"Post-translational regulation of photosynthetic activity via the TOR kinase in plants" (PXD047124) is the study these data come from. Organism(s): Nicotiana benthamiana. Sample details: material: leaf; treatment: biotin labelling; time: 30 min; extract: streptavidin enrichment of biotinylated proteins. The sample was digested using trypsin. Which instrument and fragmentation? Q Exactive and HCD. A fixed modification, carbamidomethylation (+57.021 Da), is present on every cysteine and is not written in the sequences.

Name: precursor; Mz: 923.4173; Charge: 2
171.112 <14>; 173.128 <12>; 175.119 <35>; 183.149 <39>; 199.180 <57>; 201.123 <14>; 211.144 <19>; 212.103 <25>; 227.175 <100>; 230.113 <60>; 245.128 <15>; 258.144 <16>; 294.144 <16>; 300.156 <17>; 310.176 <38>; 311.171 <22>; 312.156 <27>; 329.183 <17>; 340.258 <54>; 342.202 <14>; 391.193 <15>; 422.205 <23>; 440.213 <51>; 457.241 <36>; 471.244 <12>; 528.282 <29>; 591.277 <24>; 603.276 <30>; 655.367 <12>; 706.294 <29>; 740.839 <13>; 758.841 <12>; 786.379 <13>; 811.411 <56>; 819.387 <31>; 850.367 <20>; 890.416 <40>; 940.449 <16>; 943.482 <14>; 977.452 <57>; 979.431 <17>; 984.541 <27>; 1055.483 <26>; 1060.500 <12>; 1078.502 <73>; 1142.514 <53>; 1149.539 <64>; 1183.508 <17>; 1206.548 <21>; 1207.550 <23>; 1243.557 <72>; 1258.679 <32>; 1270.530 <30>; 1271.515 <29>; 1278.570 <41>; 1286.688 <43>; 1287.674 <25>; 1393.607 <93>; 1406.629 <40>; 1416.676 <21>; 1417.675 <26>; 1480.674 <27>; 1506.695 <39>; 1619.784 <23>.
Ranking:
* (pyro)-QVTQYTSDEPWAFYK (confident, 99%)
Modified residues: cyclisation to pyroglutamate on the N-terminus | Chemical formula: C87H116N18O27 | Monoisotopic mass: 1844.8257 Da | Precursor error: -3.1 ppm | Intensity explained: 28% | Backbone bonds with an ion: 10 of 14 | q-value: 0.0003 | From protein: Aminoaldehyde dehydrogenase 1-like (LOC107782625, A0A1S3Z3K0) | Measured neutral mass: 1844.820 Da | Order not shown by the fragments: Q1-T3, P10-W11, Y14-K15
Peak identities: [(294.144, "b3-H2O"), (310.176, "y2"), (311.171, "internal VTQ-H2O"), (312.156, "b3"), (329.183, "internal VTQ"), (422.205, "b4-H2O"), (440.213, "b4"), (457.241, "y3"), (528.282, "y4"), (603.276, "b5"), (758.841, "y12-H2O++"), (811.411, "y6"), (940.449, "y7"), (1055.483, "y8"), (1142.514, "y9"), (1243.557, "y10"), (1406.629, "y11")]